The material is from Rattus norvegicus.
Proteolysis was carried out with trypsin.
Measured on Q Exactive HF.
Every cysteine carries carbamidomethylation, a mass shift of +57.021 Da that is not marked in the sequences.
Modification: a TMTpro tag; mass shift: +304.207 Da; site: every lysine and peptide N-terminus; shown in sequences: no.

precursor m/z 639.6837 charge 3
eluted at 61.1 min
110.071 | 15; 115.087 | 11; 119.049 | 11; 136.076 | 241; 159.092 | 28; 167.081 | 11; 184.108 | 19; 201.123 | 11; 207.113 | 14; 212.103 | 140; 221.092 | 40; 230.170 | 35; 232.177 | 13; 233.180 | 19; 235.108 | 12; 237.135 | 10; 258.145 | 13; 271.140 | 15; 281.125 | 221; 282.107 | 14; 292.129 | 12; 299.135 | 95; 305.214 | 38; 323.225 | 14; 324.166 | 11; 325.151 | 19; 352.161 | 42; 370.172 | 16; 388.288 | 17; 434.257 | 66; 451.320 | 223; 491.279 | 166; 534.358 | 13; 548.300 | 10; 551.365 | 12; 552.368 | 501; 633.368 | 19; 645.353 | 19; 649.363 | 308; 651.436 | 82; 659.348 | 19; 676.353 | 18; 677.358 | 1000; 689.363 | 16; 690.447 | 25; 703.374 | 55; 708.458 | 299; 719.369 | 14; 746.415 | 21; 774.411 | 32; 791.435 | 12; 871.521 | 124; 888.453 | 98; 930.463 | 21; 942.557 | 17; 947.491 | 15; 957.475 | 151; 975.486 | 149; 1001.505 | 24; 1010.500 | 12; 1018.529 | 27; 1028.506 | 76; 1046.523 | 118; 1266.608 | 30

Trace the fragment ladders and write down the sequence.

With m/z 639.6837 and charge 3+, the precursor has a neutral mass of 1916.029 Da.

y-ion ladder, read starting at the C-terminus, from H2O plus a proton (19.018):
y1 451.320: +432.302 = K(+304.21)
y2 552.368: +101.048 = T
y3 651.436: +99.068 = V
y4 708.458: +57.022 = G
y5 871.521: +163.063 = Y
y6 942.557: +71.036 = A
Remaining mass between the last y ion and MH+: 974.48 = a stretch of undetermined residues

b series, read from the N-terminus, beginning at a proton (1.007):
b1 434.257: +433.250 = E with the terminal +304.21
b2 491.279: +57.022 = G
b3 677.358: +186.079 = W
b4 774.411: +97.053 = P
b5 888.453: +114.042 = N
b6 975.486: +87.033 = S
b7 1046.523: +71.037 = A
b9 1266.608: +220.085 = a gap consistent with G + Y
From the end of the b ladder to the whole peptide (MH+, less water): 632.42 = a stretch of undetermined residues

Match: EGWPNSAYGVTK, calculated mass 1916.029 Da.

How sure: 99%
Fragment matches:
m/z 136.076: immonium Y
m/z 159.092: immonium W
m/z 184.108: internal PN-CO
m/z 201.123: internal VT
m/z 207.113: internal AY-CO
m/z 212.103: internal PN
m/z 221.092: internal YG
m/z 235.108: internal AY
m/z 258.145: internal GVT
m/z 281.125: internal PNS-H2O
m/z 292.129: internal AYG
m/z 299.135: internal PNS
m/z 305.214: intact tag
m/z 370.172: internal PNSA
m/z 434.257: b1
m/z 451.320: y1
m/z 491.279: b2
m/z 534.358: y2-H2O
m/z 552.368: y2
m/z 649.363: a3
m/z 651.436: y3
m/z 659.348: b3-H2O
m/z 677.358: b3
m/z 690.447: y4-H2O
m/z 708.458: y4
m/z 746.415: a4
m/z 774.411: b4
m/z 871.521: y5
m/z 888.453: b5
m/z 942.557: y6
m/z 947.491: a6
m/z 957.475: b6-H2O
m/z 975.486: b6
m/z 1018.529: a7
m/z 1028.506: b7-H2O
m/z 1046.523: b7
m/z 1266.608: b9